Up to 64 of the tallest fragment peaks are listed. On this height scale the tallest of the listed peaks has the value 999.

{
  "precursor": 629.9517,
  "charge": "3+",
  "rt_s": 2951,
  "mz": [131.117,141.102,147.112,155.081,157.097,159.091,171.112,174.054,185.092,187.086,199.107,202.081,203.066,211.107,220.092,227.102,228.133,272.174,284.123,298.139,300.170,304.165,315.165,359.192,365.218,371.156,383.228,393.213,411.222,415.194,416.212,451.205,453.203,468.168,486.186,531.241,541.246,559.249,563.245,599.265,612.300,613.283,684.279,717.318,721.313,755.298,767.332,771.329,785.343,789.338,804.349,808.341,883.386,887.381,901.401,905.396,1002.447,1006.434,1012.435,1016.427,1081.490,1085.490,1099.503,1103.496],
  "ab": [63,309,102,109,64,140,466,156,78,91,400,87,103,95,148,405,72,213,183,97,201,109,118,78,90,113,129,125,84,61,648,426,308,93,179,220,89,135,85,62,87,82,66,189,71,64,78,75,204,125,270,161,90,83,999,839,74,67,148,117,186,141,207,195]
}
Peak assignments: 147.11 (y1+), 359.19 (y3+), 416.21 (y4+), 531.24 (y5+), 721.31 (y6+), 808.34 (y7+), 905.40 (y8+), 453.20 (y8++), 1103.50 (y10+), 300.17 (b2+), 415.19 (b3+), 559.25 (b5+), 785.34 (b7+), 887.38 (y8-H2O+), 1085.49 (y10-H2O+), 767.33 (b7-H2O+), 272.17 (a2+), 284.12 (int. GPE), 371.16 (int. SGPE), 159.09 (imm W)
Possible sequences:
* LWDSGPEPTPSW(kyn)DGPDK: 45%
* LW(kyn)DSGPEPTPSWDGPDK: 10%
* none of these: 45%
These differ only in where the modification sits.
Measured neutral mass: 1886.833 Da

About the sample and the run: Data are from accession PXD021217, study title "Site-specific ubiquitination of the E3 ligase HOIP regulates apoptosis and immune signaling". Taxon: Homo sapiens. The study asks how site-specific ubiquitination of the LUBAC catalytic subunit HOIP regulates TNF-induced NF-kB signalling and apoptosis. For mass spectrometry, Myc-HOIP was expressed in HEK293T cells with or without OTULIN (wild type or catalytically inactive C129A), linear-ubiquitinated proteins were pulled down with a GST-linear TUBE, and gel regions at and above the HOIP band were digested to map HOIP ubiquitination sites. The protease here was trypsin. These are HCD spectra acquired on Q Exactive.